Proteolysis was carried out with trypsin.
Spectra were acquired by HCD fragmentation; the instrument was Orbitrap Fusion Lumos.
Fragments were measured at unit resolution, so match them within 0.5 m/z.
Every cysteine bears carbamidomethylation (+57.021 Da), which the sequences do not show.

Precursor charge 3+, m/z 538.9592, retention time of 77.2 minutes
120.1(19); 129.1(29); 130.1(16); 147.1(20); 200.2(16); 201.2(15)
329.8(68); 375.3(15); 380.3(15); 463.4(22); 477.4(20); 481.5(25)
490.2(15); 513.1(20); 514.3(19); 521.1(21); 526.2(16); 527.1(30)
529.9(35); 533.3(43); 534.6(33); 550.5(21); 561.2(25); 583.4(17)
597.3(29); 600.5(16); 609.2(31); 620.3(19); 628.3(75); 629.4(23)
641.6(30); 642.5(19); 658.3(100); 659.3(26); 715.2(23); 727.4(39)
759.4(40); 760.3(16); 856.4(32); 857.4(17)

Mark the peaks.
658.3 -> y6, 628.3 -> b5, 329.8 -> y6 2+, 533.3 -> precursor-H2O 3+, 759.4 -> y7, 727.4 -> b6, 856.4 -> b7, 129.1 -> a1, 659.3 -> y6 isotope, 561.2 -> y5, 629.4 -> b5 isotope, 857.4 -> b7 isotope, 760.3 -> y7 isotope, 490.2 -> y4, 375.3 -> y3, 380.3 -> y7 2+

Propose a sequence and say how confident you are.
* RMLLNVETPADVTR, probability 99%

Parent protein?
Ribosomal oxygenase 2 (Riox2, Q8CD15), residues 293 to 306.

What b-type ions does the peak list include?
b5, b6 and b7.

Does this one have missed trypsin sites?
1 missed, following R1.